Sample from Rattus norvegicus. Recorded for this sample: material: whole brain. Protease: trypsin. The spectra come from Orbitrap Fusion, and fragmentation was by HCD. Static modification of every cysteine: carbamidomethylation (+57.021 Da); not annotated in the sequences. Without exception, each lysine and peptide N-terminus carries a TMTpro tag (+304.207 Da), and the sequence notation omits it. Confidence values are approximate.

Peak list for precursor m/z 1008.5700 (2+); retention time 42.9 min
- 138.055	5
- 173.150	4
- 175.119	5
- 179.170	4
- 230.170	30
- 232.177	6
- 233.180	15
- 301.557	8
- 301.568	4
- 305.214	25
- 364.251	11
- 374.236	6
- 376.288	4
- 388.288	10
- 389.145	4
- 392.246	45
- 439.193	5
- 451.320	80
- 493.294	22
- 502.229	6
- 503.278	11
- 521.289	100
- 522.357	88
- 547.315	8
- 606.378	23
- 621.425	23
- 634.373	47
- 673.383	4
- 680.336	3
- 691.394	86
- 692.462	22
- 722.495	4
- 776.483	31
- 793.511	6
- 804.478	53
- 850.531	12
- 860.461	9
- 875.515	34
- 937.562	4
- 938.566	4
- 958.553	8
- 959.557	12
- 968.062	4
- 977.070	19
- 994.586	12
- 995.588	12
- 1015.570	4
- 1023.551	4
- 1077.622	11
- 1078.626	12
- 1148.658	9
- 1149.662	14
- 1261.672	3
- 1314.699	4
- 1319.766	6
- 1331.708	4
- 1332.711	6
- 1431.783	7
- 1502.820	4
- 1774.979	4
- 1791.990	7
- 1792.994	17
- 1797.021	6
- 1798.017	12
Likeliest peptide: SEIGIAM[Oxidation]GSGTAVAK [0.99]
Molecular formula: C74[13C]14H152N18[15N]4O28S
Backbone bonds with an ion: 14 of 14
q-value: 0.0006
Precursor neutral mass: 2015.125 Da
Order taken from the database: none
Interpreted peaks: 451.320 y1 | 522.357 y2 | 621.425 y3 | 692.462 y4 | 793.511 y5 | 850.531 y6 | 937.562 y7 | 994.586 y8 | 392.246 b1 | 521.289 b2 | 634.373 b3 | 691.394 b4 | 804.478 b5 | 875.515 b6 | 776.483 y5-NH3 | 1077.622 y9-CH4SO | 1148.658 y10-CH4SO | 503.278 b2-H2O | 673.383 b4-H2O | 958.553 b7-CH4SO | 1015.570 b8-CH4SO | 1331.708 b12-CH4SO | 364.251 a1 | 493.294 a2 | 606.378 a3 | 305.214 tag ion | 938.566 y7 isotope | 995.588 y8 isotope | 1078.626 y9-CH4SO isotope | 1332.711 b12-CH4SO isotope